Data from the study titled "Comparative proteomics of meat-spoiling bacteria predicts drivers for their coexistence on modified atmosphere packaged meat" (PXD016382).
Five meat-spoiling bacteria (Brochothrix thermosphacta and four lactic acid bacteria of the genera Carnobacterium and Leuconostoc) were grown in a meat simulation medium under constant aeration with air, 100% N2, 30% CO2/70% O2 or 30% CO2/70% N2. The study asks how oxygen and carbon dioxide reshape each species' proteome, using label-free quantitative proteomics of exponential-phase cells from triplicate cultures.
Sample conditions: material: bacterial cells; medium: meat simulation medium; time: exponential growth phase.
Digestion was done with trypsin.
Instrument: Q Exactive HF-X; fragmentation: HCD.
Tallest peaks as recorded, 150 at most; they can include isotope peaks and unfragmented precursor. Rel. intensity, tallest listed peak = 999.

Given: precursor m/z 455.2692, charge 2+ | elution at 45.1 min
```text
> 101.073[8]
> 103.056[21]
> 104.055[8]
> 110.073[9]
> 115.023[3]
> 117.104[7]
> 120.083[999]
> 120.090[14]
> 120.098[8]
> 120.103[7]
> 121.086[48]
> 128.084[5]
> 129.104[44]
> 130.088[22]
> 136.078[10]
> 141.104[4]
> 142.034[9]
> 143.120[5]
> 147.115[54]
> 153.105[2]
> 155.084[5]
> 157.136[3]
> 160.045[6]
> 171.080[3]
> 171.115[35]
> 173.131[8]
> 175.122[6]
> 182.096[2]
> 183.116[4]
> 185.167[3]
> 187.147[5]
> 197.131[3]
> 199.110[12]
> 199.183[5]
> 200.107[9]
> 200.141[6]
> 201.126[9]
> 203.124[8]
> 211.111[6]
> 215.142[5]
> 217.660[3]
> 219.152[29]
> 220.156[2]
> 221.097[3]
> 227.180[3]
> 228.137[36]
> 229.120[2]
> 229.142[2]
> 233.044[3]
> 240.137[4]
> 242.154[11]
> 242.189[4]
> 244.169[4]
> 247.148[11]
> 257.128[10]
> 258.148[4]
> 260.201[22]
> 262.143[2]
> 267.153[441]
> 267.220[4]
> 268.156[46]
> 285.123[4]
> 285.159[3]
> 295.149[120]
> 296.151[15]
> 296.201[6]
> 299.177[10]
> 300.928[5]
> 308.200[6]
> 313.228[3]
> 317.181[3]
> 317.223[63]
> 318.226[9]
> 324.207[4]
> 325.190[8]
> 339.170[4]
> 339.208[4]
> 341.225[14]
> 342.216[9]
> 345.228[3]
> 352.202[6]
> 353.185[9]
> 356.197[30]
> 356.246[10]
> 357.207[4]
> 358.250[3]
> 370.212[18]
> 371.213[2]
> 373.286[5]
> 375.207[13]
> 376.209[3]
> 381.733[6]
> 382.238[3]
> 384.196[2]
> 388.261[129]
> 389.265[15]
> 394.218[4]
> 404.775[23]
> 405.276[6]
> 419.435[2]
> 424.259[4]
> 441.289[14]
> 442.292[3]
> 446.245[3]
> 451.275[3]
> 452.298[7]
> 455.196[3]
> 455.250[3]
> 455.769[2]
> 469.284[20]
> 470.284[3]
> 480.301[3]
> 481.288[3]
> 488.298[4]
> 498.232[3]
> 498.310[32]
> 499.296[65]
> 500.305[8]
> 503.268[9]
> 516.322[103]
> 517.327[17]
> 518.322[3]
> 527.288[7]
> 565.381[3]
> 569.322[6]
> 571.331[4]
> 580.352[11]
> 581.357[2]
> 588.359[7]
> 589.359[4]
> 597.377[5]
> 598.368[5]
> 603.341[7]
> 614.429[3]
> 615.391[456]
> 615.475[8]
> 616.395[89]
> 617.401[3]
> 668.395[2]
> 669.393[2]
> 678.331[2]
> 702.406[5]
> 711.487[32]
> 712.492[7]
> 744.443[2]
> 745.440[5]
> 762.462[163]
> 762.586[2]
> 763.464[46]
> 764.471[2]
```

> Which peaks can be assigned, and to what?
mz,ion
101.073,imm(Q)
120.083,imm(F)
129.104,y(1)-H2O
130.088,y(1)-NH3
143.120,GL-CO internal
147.115,y(1)
171.115,GL internal
200.107,QA internal
200.141,VQ-CO internal
219.152,FV-CO internal
220.156,FV-CO internal iso1
228.137,VQ internal
229.142,VQ internal iso1
242.154,AGL internal
242.189,y(2)-H2O
247.148,FV internal
257.128,QAG internal
260.201,y(2)
267.153,a(2)
268.156,a(2) iso1
295.149,b(2)
296.151,b(2) iso1
299.177,VQA internal
308.200,y(6)^2+
317.223,y(3)
318.226,y(3) iso1
356.197,VQAG internal
370.212,QAGL internal
371.213,QAGL internal iso1
375.207,FVQ internal
376.209,FVQ internal iso1
381.733,y(7)^2+
382.238,y(7)^2+ iso1
388.261,y(4)
389.265,y(4) iso1
394.218,b(3)
446.245,FVQA internal
499.296,y(5)-NH3
516.322,y(5)
517.327,y(5) iso1
598.368,y(6)-NH3
615.391,y(6)
616.395,y(6) iso1
617.401,y(6) iso2
745.440,y(7)-NH3
762.462,y(7)
763.464,y(7) iso1
764.471,y(7) iso2

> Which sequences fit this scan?
FFVQAGLK
Reliability: secure, 99%
Could also be: -

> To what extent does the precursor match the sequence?
The expected m/z is 455.2633, making the error +13.0 ppm.